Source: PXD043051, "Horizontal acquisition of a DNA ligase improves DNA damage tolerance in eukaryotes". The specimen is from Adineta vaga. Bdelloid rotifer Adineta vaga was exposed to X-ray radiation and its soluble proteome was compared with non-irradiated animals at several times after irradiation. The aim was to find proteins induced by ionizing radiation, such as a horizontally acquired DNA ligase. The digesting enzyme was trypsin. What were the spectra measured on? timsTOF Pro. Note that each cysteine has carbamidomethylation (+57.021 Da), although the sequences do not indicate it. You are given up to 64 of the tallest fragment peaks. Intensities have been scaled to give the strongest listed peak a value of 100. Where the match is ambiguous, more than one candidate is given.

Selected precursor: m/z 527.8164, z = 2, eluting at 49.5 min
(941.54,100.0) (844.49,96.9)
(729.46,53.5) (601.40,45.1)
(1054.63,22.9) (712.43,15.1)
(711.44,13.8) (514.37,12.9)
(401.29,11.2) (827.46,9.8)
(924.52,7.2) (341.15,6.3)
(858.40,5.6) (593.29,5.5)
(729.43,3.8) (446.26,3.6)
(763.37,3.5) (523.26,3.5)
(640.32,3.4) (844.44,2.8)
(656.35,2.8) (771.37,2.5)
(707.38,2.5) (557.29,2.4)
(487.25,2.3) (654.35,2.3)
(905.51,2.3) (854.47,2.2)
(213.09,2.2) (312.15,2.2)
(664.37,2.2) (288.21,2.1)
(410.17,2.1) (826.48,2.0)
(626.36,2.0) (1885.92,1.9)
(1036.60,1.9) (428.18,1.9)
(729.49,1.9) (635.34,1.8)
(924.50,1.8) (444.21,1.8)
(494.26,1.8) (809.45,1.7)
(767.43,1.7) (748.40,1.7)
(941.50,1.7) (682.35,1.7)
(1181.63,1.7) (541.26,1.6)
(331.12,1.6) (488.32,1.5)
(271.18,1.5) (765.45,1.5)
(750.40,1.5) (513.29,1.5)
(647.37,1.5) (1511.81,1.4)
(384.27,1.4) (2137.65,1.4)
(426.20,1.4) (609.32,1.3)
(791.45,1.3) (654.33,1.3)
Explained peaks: 213.09 is internal PD | 271.18 is y2-17 | 331.12 is internal DQS | 341.15 is internal PDQ | 384.27 is y3-17 | 401.29 is y3 | 428.18 is internal PDQS | 444.21 is internal DQSL | 514.37 is y4 | 523.26 is b5-18 | 541.26 is b5 | 601.40 is y5 | 654.35 is b6 | 712.43 is y6-17 | 729.46 is y6 | 750.40 is b7-17 | 767.43 is b7 | 826.48 is y7-18 | 827.46 is y7-17 | 844.49 is y7 | 924.52 is y8-17 | 941.54 is y8 | 1054.63 is p
Interpretation: LPDQSLLIR [0.99]
Error: +0.0 ppm | Share of listed intensity explained: 80% | Bonds covered: 7 of 8 | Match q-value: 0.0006